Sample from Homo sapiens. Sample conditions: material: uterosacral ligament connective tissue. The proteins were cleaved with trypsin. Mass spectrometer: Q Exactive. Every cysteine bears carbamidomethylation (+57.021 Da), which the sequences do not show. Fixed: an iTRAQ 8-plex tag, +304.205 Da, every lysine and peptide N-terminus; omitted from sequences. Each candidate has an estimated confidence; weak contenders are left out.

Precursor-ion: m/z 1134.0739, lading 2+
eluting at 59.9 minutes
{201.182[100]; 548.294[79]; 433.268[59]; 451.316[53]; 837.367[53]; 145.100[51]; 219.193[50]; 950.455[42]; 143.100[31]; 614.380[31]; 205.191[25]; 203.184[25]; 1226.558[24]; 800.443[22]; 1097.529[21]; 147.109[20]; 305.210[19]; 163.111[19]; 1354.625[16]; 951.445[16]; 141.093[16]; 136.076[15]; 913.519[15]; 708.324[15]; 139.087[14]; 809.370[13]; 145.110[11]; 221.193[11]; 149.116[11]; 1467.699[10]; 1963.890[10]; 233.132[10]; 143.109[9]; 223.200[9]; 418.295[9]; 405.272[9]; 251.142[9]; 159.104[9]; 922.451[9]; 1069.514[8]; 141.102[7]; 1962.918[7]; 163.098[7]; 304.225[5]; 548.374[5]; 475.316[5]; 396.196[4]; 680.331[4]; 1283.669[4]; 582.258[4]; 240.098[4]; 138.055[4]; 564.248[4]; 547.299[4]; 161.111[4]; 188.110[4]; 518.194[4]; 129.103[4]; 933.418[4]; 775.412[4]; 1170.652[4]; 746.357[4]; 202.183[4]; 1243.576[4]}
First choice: QN[Deamidated]CELFEQLGEYK
Assignment confidence: 0.99
Formula: C86[13C]14H155N23[15N]2O32S; Mass error: -3.0 ppm; Share of listed intensity explained: 47%; Protein's organism: Homo sapiens; Neutral mass: 2266.133 Da
Fragment ions: 136.076 (immonium Y); 305.210 (whole tag); 405.272 (a1); 433.268 (b1); 451.316 (y1); 548.294 (b2); 614.380 (y2); 680.331 (a3); 708.324 (b3); 800.443 (y4); 809.370 (a4); 837.367 (b4); 913.519 (y5); 922.451 (a5); 933.418 (b5-NH3); 950.455 (b5); 1097.529 (b6); 1226.558 (b7); 1354.625 (b8); 1467.699 (b9)